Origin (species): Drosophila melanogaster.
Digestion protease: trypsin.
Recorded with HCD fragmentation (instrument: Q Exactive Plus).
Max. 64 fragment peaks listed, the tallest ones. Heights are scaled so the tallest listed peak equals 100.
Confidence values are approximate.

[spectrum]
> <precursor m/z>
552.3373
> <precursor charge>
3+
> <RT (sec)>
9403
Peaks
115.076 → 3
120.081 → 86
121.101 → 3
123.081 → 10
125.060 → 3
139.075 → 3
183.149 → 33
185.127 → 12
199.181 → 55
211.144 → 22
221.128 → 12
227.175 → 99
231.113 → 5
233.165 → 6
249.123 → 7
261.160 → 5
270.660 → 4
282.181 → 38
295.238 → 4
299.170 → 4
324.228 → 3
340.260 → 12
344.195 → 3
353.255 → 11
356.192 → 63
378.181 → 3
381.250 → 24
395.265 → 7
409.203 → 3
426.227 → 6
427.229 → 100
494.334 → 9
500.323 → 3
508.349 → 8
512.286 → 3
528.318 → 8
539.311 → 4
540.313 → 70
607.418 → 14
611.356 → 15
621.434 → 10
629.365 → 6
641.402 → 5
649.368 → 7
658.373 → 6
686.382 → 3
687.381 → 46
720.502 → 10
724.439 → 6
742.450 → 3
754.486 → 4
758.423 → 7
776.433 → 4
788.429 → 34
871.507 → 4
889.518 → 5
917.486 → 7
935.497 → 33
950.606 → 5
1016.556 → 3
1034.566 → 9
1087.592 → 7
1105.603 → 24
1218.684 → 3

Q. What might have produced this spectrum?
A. LLIPIAVFTFLAGNR[+10.0083]
Posterior probability: 0.99
Close rivals: none found

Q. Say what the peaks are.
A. 120.081 = immonium F | 183.149 = internal IP-CO | 185.127 = y1 | 199.181 = a2 | 211.144 = internal IP | 221.128 = internal FT-CO | 227.175 = b2 | 231.113 = internal FT-H2O | 233.165 = internal FL-CO | 249.123 = internal FT | 261.160 = internal FL | 270.660 = y5^2 | 282.181 = internal PIA | 299.170 = y2 | 324.228 = internal LIP | 340.260 = b3 | 344.195 = y6^2 | 356.192 = y3 | 381.250 = internal PIAV | 395.265 = internal IPIA | 427.229 = y4 | 528.318 = internal PIAVF | 540.313 = y5 | 621.434 = b6 | 629.365 = internal PIAVFT | 649.368 = y12-H2O^2 | 658.373 = y12^2 | 687.381 = y6 | 720.502 = b7 | 788.429 = y7 | 917.486 = y8-H2O | 935.497 = y8 | 950.606 = b9-H2O | 1016.556 = y9-H2O | 1034.566 = y9 | 1087.592 = y10-H2O | 1105.603 = y10 | 1218.684 = y11